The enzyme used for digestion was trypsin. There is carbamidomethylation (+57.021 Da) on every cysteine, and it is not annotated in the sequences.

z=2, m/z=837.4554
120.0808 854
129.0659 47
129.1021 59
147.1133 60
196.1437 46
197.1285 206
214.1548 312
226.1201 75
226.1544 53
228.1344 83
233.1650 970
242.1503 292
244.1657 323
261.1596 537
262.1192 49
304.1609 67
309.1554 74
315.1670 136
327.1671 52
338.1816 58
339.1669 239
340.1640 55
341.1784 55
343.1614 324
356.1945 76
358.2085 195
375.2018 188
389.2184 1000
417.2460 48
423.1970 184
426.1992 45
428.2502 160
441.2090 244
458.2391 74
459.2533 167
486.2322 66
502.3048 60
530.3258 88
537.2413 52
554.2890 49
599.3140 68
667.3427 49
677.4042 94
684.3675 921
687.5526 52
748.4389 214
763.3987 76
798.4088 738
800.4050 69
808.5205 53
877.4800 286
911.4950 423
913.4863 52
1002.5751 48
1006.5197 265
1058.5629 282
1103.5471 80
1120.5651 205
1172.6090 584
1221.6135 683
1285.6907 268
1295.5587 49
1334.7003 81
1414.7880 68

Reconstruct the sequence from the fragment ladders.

The precursor ion (m/z 837.4554, charge 2+) has a neutral mass of 1672.896 Da.

Reading from the C-terminal end, the y series starts at water plus a proton (19.018):
y1 147.1133: +128.0955 = K
y2 244.1657: +97.0524 = P
y3 358.2085: +114.0428 = N
y4 459.2533: +101.0448 = T
y6 684.3675: +225.1142 = possibly P + Q
y7 798.4088: +114.0413 = N
y8 911.4950: +113.0862 = L/I
y9 1058.5629: +147.0679 = F
y10 1172.6090: +114.0461 = N
y11 1285.6907: +113.0817 = L/I
Gap between the last y ion and the whole peptide (MH+): 388.21 = an unresolved gap

The b series goes from the N-terminus, and its starting value is a proton (1.007):
b2 261.1596: +260.1523 = possibly F + L/I
b3 389.2184: +128.0588 = Q
b4 502.3048: +113.0864 = L/I

These steps get as far as [gap 260.1523]QLNFLN[gap 225.1142]TNPK, leaving the gaps open. L stands for leucine or isoleucine, which have the same mass.

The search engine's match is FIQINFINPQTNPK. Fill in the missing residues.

260.1523 = FI (calculated 260.152)
225.1142 = PQ (calculated 225.111)
Its calculated mass is 1672.894 Da, and the precursor gives 1672.896.

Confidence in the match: near certain, 99%
Assignments:
mz,ion
389.2184,b3
233.1650,a2
684.3675,y6
120.0808,imm F
798.4088,y7
1172.6090,y10
261.1596,b2
911.4950,y8
244.1657,y2
214.1548,int. IQ-CO
242.1503,int. IQ
1058.5629,y9
1285.6907,y11
441.2090,int. NPQT
358.2085,y3
375.2018,int. INF
459.2533,y4
228.1344,int. IN
356.1945,int. QIN
226.1201,int. PQ
309.1554,int. PQT-H2O
599.3140,b5-NH3
502.3048,b4
147.1133,y1
129.1021,y1-H2O
340.1640,int. NPQ
341.1784,y3-NH3
226.1544,y2-H2O
327.1671,int. PQT
262.1192,int. NF
667.3427,y6-NH3